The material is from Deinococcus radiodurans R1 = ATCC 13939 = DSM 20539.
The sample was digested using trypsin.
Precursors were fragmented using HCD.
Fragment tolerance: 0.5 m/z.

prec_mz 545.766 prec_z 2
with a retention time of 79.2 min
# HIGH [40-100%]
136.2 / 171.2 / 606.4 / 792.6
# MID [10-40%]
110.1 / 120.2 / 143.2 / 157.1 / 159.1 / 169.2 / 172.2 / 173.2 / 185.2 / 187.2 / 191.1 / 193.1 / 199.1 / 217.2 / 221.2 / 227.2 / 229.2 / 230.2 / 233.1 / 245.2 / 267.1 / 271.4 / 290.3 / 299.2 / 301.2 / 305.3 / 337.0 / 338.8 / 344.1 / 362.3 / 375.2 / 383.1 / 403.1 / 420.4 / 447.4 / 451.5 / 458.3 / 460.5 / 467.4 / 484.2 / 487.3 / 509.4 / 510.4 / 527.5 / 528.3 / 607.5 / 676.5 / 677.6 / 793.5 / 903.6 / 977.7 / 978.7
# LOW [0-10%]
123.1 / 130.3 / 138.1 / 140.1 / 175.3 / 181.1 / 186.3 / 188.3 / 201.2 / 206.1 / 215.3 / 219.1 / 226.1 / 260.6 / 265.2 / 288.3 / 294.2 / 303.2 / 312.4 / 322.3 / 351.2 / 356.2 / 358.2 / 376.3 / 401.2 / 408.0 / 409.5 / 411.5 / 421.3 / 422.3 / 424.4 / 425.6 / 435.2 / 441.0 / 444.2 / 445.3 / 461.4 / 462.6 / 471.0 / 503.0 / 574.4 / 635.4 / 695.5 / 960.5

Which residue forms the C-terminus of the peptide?
Arginine, i.e. R.

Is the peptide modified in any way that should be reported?
No, none.

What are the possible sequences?
LGQWWNMR
Certainty: very strong, 98%

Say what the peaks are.
y_1	175.3
y_3	420.4
y_4	606.4
y_5	792.6
y_7	977.7
b_2	171.2
b_3	299.2
y_2-H2O	288.3
b_4-H2O	467.4
a_2	143.2
a_3	271.4
W immonium	159.1
y_4 isotope	607.5
y_5 isotope	793.5
y_7 isotope	978.7

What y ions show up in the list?
y1, y3, y4, y5 and y7.

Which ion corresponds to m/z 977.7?
m/z 977.7 is identified as y_7, representing the last 7 residues (GQWWNMR), charge 1+.